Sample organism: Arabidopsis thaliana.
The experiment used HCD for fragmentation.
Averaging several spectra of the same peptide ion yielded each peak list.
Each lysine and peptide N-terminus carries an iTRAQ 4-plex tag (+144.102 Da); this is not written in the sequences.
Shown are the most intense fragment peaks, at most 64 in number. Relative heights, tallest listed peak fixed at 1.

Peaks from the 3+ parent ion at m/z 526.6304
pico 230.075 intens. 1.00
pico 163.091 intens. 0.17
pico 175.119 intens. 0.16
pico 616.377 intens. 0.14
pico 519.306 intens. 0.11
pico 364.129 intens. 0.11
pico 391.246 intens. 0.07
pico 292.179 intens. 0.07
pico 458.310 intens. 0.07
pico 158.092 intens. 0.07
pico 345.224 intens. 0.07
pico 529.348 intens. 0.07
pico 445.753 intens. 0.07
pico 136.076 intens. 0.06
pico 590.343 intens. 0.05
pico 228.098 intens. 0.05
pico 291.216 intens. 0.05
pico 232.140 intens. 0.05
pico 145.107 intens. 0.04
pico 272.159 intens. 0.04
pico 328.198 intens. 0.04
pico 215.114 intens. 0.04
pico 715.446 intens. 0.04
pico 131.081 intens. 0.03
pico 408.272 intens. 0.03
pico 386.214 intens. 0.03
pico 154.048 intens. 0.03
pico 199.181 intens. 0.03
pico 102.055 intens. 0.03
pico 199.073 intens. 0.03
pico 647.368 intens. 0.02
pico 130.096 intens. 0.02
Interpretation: FVQAGSEVSALLGR
Reliability: 99%
PTMs: only the fixed ones
Theoretical neutral mass: 1576.8695 Da
Backbone bonds with an ion: 12 of 13
Species: Arabidopsis thaliana
Order taken from the database: S6-E7
Labelled peaks: 175.119: y1 | 232.140: y2 | 345.224: y3 | 458.310: y4 | 529.348: y5 | 616.377: y6 | 715.446: y7 | 292.179: b1 | 391.246: b2 | 519.306: b3 | 590.343: b4 | 647.368: b5 | 158.092: y1-NH3 | 215.114: y2-NH3 | 328.198: y3-NH3 | 272.159: int SAL | 102.055: immonium E | 145.107: intact tag